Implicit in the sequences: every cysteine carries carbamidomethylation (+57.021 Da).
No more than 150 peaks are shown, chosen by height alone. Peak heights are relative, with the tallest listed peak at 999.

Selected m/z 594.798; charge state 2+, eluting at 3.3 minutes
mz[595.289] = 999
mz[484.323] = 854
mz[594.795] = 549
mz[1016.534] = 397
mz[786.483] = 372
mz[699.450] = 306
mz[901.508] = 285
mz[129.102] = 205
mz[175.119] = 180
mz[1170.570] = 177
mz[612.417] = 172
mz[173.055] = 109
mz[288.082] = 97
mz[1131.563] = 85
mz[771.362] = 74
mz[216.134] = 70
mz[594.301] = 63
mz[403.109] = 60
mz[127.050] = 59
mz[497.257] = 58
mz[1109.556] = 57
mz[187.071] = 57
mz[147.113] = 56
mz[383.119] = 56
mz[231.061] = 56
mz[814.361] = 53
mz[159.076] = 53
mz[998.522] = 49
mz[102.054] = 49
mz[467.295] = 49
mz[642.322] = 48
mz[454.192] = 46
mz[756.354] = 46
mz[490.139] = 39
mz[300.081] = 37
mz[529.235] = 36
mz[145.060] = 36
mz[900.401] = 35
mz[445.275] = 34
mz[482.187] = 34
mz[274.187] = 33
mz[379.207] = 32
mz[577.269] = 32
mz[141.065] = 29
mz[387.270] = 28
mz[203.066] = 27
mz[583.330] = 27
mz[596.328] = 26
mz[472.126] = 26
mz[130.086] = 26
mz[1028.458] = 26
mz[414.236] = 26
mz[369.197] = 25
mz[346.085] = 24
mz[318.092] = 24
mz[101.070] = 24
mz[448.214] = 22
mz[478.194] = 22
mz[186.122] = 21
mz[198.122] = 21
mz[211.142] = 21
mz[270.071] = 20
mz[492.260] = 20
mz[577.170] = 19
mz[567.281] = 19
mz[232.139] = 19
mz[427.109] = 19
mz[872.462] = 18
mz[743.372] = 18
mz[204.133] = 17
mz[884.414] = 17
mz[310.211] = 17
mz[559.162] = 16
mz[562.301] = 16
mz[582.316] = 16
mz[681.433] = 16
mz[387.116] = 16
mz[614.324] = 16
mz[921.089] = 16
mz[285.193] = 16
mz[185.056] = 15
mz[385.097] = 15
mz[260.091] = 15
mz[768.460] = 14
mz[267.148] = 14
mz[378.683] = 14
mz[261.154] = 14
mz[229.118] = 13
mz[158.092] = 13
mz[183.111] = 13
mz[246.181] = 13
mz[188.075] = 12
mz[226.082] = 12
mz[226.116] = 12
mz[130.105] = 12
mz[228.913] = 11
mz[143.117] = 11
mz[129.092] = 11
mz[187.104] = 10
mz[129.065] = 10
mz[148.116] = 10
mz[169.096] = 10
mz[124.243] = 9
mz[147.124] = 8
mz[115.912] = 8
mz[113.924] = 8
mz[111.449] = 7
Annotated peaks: 175.119: y(1), 274.187: y(2), 387.270: y(3), 484.323: y(4), 612.417: y(5), 699.450: y(6), 786.483: y(7), 901.508: y(8), 1016.534: y(9), 1131.563: y(10), 173.055: b(2), 288.082: b(3), 403.109: b(4), 490.139: b(5), 577.170: b(6), 158.092: y(1)-NH3, 467.295: y(4)-NH3, 681.433: y(6)-H2O, 998.522: y(9)-H2O, 270.071: b(3)-H2O, 385.097: b(4)-H2O, 472.126: b(5)-H2O, 559.162: b(6)-H2O, 145.060: a(2), 594.795: prec++, 185.056: internal DS-H2O, 198.122: internal SK-H2O, 203.066: internal DS, 211.142: internal PI, 216.134: internal SK, 231.061: internal DD, 300.081: internal DDS-H2O, 310.211: internal PIV, 318.092: internal DDS, 346.085: internal DDD
Best candidate: GDDDSSKPIVR
Chance of being right: 0.99
Also possible: none

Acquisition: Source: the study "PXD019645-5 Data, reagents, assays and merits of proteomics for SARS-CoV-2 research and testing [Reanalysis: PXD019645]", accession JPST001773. Proteins were digested with trypsin. Data were collected on Orbitrap Fusion Lumos.